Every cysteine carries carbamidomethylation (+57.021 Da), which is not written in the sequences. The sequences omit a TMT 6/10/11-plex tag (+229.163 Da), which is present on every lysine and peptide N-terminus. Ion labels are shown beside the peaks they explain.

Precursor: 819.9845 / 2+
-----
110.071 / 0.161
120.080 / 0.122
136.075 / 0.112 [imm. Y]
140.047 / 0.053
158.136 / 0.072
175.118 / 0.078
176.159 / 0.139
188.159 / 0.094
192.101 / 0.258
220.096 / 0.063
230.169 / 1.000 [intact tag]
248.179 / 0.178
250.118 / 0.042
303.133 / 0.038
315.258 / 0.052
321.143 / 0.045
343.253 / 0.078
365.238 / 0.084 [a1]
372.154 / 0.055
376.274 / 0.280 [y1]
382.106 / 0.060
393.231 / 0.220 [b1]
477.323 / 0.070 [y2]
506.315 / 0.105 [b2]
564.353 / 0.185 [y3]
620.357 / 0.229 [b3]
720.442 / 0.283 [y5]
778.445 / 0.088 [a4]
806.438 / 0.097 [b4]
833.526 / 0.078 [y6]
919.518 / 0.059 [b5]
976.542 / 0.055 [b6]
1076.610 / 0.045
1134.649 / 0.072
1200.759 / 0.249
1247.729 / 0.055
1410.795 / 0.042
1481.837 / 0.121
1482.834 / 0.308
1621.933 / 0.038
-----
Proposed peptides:
* YLNWIGVSTK [0.99]
Mods: only the fixed ones | Elemental formula: C72[13C]8H125N15[15N]2O19 | Mass error: -0.1 ppm | Cleavages seen: 9 of 9 | Neutral mass: 1637.954 Da | Residues whose order the peaks leave open: none

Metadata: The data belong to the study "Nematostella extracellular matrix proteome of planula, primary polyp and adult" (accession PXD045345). Sampled organism(s): Nematostella vectensis. The sample: material: decellularized mesoglea (extracellular matrix). Proteins were digested with trypsin. The spectra were recorded on Q Exactive.